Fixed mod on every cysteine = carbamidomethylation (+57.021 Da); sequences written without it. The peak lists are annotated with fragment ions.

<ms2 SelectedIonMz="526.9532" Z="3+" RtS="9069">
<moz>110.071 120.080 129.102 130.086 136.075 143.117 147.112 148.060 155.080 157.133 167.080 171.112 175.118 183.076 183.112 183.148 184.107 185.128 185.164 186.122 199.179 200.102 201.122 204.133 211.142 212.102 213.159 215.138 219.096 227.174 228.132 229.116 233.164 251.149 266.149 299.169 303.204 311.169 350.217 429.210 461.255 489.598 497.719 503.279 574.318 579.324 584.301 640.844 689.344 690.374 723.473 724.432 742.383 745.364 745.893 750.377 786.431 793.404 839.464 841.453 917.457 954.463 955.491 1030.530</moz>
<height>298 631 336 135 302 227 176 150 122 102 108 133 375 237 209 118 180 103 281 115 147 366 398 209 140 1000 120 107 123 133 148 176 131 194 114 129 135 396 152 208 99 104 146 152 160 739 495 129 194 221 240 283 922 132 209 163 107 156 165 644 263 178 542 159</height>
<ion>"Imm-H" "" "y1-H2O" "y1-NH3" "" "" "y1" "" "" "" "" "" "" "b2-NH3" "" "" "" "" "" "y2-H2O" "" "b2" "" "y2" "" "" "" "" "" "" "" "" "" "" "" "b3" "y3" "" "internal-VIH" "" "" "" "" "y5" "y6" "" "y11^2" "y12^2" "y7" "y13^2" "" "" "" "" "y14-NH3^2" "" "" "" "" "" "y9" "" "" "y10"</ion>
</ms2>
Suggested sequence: AQVIHIDIDAAEVGK 99%
Elemental formula: C69H115N19O23
Calculated mass: 1577.8413 Da
Precursor error: -2.2 ppm
Bonds covered: 11 of 14
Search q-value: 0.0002

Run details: The peptides result from digestion with trypsin. Run on Q Exactive, fragmented with HCD.